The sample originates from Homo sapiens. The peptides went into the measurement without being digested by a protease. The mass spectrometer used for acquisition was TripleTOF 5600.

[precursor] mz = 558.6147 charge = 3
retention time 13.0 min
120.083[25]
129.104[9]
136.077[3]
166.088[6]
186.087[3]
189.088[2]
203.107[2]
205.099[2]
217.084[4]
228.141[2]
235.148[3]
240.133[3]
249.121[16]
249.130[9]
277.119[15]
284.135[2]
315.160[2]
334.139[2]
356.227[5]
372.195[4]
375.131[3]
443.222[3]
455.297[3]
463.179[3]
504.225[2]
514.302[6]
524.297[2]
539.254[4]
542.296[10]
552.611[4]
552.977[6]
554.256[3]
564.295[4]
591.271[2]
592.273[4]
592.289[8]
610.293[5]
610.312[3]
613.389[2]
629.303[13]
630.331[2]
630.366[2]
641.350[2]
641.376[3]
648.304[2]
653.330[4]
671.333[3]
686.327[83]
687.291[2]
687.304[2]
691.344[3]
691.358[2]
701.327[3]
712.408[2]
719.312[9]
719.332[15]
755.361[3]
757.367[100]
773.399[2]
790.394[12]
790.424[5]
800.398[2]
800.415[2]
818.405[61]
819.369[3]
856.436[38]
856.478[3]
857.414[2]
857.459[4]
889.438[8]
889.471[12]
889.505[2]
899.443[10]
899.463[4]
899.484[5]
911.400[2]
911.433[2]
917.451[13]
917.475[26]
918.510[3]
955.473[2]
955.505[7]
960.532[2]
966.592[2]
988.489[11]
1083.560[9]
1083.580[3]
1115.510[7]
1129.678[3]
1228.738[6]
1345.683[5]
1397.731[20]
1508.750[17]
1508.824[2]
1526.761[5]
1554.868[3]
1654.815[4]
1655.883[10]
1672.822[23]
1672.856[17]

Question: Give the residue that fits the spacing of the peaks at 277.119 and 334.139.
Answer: The match is glycine (G): gap 57.020, residue mass 57.021.

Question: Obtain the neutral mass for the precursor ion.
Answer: It comes to 1672.822 Da, via (m/z − 1.00728) × 3.

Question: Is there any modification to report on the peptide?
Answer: No, none.

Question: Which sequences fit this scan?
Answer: {"FEGEKGAVVAGSRGYF": 0.99}

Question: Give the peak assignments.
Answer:
120.083: Imm-F
136.077: Imm-Y
166.088: y1
249.121: a2
277.119: b2
315.160: y5^2
334.139: b3
356.227: int KGAV
463.179: b4
552.611: prec-18^3
591.271: b5
629.303: y5
648.304: b6
686.327: y6
691.344: a7
701.327: b7-18
719.332: b7
755.361: y15-17^2
757.367: y7
800.398: b8-18
818.405: b8
856.436: y8
899.463: b9-18
917.475: b9
955.505: y9
1083.560: y11
1345.683: b14
1397.731: y14
1508.750: b15
1526.761: y15